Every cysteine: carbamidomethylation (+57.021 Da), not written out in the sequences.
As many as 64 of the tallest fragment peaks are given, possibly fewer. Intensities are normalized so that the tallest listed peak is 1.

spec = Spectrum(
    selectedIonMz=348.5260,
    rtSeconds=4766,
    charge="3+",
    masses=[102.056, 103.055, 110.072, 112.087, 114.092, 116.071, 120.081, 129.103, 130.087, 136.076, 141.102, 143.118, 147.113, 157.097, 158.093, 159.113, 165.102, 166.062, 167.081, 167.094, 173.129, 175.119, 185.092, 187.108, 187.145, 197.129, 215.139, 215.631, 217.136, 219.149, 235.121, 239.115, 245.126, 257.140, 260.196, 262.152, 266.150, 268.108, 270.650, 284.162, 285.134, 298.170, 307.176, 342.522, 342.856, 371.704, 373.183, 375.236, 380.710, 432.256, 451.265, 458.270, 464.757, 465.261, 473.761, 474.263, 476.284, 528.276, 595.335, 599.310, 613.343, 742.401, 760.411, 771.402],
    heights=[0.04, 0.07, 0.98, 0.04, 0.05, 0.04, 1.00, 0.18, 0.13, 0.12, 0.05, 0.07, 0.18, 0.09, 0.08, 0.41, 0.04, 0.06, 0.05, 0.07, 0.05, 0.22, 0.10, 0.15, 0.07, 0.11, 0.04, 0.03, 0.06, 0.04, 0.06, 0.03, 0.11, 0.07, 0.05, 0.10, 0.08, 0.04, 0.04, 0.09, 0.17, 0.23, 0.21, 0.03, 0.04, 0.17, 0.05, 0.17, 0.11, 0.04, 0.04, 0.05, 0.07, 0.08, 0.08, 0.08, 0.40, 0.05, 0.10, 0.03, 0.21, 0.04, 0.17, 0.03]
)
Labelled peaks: y1 +R at 175.119 | y2 +S at 262.152 | y3 +L at 375.236 | y4 +T at 476.284 | y5 +H at 613.343 | y5++ at 307.176 | y6 +F at 760.411 | y6++ at 380.710 | y8++ +SV at 473.761 | b2 +PS at 185.092 | b3 +V at 284.162 | y1-NH3 at 158.093 | y2-NH3 at 245.126 | y4-H2O at 458.270 | y5-H2O at 595.335 | y5-H2O++ at 298.170 | y6-H2O at 742.401 | y6-H2O++ at 371.704 | y8-H2O++ at 464.757 | b2-H2O at 167.081 | b3-H2O at 266.150 | a2 at 157.097 | precursor-H2O+++ at 342.522 | int. SV-CO at 159.113 | int. SV at 187.108 | int. TL-CO at 187.145 | int. TL-H2O at 197.129 | int. TL at 215.139 | int. HT at 239.115 | int. FH-CO at 257.140 | int. FH at 285.134 | immonium H at 110.072 | immonium R-NH3 at 112.087 | immonium F at 120.081 | precursor-H2O+++ isotope at 342.856 | y8-H2O++ isotope at 465.261 | y8++ isotope at 474.263
Best hit: PSVFHTLSR
Match confidence: 99%
Elemental formula: C47H74N14O13 | Calculated monoisotopic mass: 1042.5560 Da | Backbone bonds with an ion: 8 of 8 | Protein match: DNA ligase 4 (LIG4, P49917) | Residues: 497-505

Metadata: Sample source (organism): Homo sapiens. Peptide fragmentation: HCD.